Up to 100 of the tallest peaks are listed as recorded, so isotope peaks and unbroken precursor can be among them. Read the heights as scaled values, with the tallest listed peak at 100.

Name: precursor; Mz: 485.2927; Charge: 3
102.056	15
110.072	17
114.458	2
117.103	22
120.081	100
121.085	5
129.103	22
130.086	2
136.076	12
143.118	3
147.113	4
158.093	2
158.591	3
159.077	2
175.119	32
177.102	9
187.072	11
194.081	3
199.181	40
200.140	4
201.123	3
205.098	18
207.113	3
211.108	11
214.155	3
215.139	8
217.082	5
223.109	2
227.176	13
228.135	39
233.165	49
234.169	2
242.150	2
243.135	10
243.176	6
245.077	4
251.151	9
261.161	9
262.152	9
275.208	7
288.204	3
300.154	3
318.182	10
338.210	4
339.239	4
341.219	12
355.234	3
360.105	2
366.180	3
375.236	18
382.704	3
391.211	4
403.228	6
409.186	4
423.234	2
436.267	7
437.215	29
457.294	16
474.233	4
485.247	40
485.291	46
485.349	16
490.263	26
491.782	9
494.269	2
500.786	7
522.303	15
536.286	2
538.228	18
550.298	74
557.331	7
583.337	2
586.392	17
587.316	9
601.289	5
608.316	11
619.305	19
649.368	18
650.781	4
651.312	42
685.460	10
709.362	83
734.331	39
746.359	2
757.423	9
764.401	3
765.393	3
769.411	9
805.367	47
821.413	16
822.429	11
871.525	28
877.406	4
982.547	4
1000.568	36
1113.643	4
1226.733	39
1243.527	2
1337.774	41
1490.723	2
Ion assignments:
  102.056 Imm-E
  129.103 y1-H2O
  130.086 y1-NH3
  147.113 y1
  200.140 a2
  211.108 b2-NH3
  228.135 b2
  243.176 y4^2+
  275.208 y2
  300.154 int(LEG)
  339.239 int(PLK)
  341.219 b3
  355.234 int(QLL)
  436.267 y8^2+
  485.291 prec^3+
  491.782 y9-H2O^2+
  500.786 y9^2+
  557.331 y10^2+
  586.392 y5
  685.460 y6
  769.411 b7
  871.525 y8
  1000.568 y9
  1113.643 y10
  1226.733 y11
  1337.774 y12-NH3
Suggested sequence: VQLLEGEVTPLKK
Assignment confidence: 99%
Elemental formula: C66H116N16O20
Monoisotopic mass: 1452.8552 Da
Precursor error: +0.7 ppm
Share of listed intensity explained: 27%
Bond coverage: 9 of 12
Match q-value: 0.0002
Protein: Uncharacterized protein YcbX (ycbX, P75863)
Stretches of unproven order: V1-Q2, G6-E7, P10-L11

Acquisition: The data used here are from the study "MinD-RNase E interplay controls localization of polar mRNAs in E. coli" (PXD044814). The sample analysed here came from Escherichia coli. Peptides were generated by digestion with trypsin. The instrument used was Q Exactive Plus. Charge deconvolution was applied to those fragments whose charge was readable.